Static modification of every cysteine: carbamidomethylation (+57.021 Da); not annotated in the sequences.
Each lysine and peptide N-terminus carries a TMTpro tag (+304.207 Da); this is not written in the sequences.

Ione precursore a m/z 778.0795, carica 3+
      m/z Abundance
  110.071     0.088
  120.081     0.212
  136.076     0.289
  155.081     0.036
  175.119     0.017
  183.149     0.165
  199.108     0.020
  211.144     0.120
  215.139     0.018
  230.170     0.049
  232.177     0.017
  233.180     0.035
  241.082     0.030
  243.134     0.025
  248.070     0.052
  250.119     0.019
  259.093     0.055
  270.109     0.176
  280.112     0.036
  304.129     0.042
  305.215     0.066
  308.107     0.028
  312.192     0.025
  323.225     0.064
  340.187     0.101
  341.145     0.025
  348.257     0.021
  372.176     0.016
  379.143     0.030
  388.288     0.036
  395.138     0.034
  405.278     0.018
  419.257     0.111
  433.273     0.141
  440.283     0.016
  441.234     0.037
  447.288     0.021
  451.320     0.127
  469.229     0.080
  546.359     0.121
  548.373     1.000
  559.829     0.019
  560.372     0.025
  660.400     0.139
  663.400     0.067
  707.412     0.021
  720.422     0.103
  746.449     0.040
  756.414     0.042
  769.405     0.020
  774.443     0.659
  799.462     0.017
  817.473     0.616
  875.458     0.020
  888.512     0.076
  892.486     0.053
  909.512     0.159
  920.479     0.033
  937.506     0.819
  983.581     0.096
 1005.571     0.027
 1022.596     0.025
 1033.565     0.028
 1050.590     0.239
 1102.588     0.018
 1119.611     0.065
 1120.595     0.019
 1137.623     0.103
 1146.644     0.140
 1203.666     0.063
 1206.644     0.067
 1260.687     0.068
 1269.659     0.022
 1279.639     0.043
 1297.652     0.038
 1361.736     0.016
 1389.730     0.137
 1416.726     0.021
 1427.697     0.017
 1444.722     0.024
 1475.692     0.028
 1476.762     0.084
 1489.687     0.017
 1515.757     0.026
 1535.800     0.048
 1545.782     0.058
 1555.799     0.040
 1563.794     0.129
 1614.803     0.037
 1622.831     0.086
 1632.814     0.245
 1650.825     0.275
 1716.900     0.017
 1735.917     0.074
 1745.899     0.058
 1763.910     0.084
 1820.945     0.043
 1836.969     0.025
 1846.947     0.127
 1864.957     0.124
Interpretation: QINNYISCFAPGDPK
Chance of being right: 0.99
Formula: C92[13C]14H164N22[15N]4O30S
Calculated mass: 2331.2178 Da
Matched intensity: 61%
Cleavages seen: 14 of 14
Protein's organism: Rattus norvegicus
Matched peaks: {"y1+": 451.32, "y2+": 548.37, "y3+": 663.40, "y4+": 720.42, "y5+": 817.47, "y6+": 888.51, "b1+": 433.27, "b2+": 546.36, "b3+": 660.40, "b4+": 774.44, "b5+": 937.51, "b6+": 1050.59, "b7+": 1137.62, "b8+": 1297.65, "b9+": 1444.72, "b10+": 1515.76, "y5-H2O+": 799.46, "b5-NH3+": 920.48, "b6-NH3+": 1033.57, "b7-H2O+": 1119.61, "b7-NH3+": 1120.60, "b8-H2O+": 1279.64, "b9-NH3+": 1427.70, "a1+": 405.28, "a4+": 746.45, "a5+": 909.51, "a6+": 1022.60, "a8+": 1269.66, "a9+": 1416.73, "PG internal": 155.08, "SC internal": 248.07, "PGD internal": 270.11, "CF-CO internal": 280.11, "CF internal": 308.11, "APGD internal": 341.15, "CFA internal": 379.14, "SCF internal": 395.14, "F immonium": 120.08, "Y immonium": 136.08, "intact tag": 305.22}

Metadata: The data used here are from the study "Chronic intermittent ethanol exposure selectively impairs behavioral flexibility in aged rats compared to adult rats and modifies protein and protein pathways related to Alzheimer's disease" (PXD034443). Species sampled: Rattus norvegicus. The sample: material: hippocampus; time: aged (70 weeks old at start); tmt mix: ethanol gavage and water gavage rats; fraction: 9. Digestion of the proteins employed trypsin. Note that the instrument was Q Exactive HF.